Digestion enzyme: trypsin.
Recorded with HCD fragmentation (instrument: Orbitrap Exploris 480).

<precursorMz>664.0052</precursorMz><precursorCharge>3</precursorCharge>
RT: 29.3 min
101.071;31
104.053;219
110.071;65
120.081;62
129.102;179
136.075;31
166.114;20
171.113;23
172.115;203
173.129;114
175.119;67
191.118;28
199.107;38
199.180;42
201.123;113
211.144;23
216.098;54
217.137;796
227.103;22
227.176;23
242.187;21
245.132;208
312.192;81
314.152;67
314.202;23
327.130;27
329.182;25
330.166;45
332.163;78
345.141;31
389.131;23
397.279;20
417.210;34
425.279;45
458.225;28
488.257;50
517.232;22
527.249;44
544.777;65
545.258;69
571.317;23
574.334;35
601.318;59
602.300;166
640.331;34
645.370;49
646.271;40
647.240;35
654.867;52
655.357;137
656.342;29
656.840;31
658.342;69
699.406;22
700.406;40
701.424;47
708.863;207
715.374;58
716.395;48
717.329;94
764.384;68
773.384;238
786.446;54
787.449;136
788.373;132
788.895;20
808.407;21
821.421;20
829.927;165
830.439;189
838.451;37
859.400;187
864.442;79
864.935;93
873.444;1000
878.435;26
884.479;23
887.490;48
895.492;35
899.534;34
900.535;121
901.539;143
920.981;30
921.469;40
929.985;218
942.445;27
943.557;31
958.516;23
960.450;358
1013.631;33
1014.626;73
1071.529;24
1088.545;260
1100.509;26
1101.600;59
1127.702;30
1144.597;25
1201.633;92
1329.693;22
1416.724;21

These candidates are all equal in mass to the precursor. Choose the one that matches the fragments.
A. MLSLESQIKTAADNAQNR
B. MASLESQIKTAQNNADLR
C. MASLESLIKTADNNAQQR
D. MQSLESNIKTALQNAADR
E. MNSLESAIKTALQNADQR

A, sequence MLSLESQIKTAADNAQNR. Matched b and y ion counts: 19 for A, 2 for B, 2 for C, 3 for D and 3 for E.

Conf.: 99%
Explained peaks:
m/z 101.071: immonium Q
m/z 104.053: immonium M
m/z 173.129: int(LS-CO)
m/z 175.119: y1
m/z 201.123: int(LS)
m/z 216.098: int(SQ)
m/z 217.137: a2
m/z 242.187: int(IK)
m/z 245.132: b2
m/z 314.152: b3-H2O
m/z 327.130: int(ESQ-H2O)
m/z 329.182: int(SQI)
m/z 330.166: int(SLE)
m/z 332.163: b3
m/z 345.141: int(ESQ)
m/z 458.225: int(LESQ)
m/z 488.257: y4
m/z 544.777: y10²⁺
m/z 601.318: y11²⁺
m/z 602.300: y5
m/z 656.342: y12-H2O²⁺
m/z 656.840: y12-NH3²⁺
m/z 708.863: y13²⁺
m/z 717.329: y6
m/z 764.384: y14-H2O²⁺
m/z 773.384: y14²⁺
m/z 821.421: y15-NH3²⁺
m/z 829.927: y15²⁺
m/z 859.400: y8
m/z 864.442: y16-H2O²⁺
m/z 864.935: y16-NH3²⁺
m/z 873.444: y16²⁺
m/z 920.981: y17-H2O²⁺
m/z 921.469: y17-NH3²⁺
m/z 929.985: y17²⁺
m/z 942.445: y9-H2O
m/z 960.450: y9
m/z 1088.545: y10
m/z 1201.633: y11
m/z 1329.693: y12
m/z 1416.724: y13